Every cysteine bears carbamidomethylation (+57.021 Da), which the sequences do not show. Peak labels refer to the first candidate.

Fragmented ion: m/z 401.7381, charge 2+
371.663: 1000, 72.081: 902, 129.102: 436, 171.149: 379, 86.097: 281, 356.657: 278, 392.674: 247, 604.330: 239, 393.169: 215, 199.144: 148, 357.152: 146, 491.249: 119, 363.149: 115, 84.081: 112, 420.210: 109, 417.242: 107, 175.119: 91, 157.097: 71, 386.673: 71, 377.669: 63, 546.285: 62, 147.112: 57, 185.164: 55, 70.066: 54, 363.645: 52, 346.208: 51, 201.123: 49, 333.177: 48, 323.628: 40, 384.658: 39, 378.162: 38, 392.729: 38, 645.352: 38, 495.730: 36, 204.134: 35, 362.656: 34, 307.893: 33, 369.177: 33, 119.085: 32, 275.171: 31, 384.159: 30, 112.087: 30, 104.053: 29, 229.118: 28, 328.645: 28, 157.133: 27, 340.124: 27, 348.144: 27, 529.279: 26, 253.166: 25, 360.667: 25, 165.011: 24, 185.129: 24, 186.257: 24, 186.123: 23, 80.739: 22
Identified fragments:
147.112 → y1 +K
333.177 → y3 +GE
420.210 → y4 +S
491.249 → y5 +A
604.330 → y6 +I
199.144 → b2 +VV
129.102 → y1-H2O
171.149 → a2
392.729 → prec-H2O^2+
72.081 → imm V
84.081 → imm K-NH3
86.097 → imm L/I
Proposed peptide: VVIASGEK
Match confidence: 98%
Mods: none
Formula: C35H63N9O12
Share of listed intensity explained: 45%
Bond coverage: 5 of 7
Protein's organism: Bacillus atrophaeus
Neutral mass: 801.462 Da
Order taken from the database: G6-E7

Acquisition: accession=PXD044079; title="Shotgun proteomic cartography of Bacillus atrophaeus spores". Organism(s): Bacillus atrophaeus ATCC 9372. Experimental condition: strain: ATCC 9372; material: spores; extract: SDS-PAGE single band, trypsin digest. The digesting enzyme was trypsin. The instrument used was Q Exactive HF.